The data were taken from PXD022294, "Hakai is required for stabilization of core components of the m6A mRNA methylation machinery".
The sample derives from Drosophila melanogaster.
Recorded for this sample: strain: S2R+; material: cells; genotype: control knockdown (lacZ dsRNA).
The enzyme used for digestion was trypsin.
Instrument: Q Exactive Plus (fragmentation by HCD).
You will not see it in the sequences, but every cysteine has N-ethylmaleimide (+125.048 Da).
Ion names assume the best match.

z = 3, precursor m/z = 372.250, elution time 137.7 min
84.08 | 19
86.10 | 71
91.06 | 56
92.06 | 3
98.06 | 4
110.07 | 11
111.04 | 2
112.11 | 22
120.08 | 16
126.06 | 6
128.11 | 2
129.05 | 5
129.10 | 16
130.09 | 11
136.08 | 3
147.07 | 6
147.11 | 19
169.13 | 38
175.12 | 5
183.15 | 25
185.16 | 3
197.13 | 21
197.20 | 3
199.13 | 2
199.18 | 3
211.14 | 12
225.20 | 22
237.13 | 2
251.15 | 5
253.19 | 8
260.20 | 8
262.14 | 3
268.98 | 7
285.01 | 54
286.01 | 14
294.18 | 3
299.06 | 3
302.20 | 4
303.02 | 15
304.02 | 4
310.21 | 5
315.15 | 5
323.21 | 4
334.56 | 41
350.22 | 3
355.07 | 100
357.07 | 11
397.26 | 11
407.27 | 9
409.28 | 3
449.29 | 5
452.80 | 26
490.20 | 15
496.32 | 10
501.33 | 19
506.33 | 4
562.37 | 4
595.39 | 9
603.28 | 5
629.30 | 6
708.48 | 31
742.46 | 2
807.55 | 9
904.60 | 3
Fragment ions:
- 147.11: y1
- 260.20: y2
- 397.26: y3
- 199.13: y3(2+)
- 496.32: y4
- 595.39: y5
- 708.48: y6
- 807.55: y7
- 904.60: y8
- 452.80: y8(2+)
- 302.20: y8(3+)
- 501.33: y9(2+)
- 334.56: y9(3+)
- 211.14: b2
- 407.27: b4
- 129.10: y1-H2O
- 130.09: y1-NH3
- 183.15: a2
- 294.18: internal PPV
- 310.21: internal PVL
- 350.22: internal VHL
- 409.28: internal PVLV
- 449.29: internal LVVH
- 506.33: internal PPVLV
- 84.08: immonium K-NH3
- 86.10: immonium L/I
- 110.07: immonium H
Peptide call: LPPVLVVHLK
Certainty: 99%
Modifications: none
Formula: C55H95N13O11
Intensity explained: 44%
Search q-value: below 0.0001
Observed mass: 1113.728 Da
Stretches of unproven order: none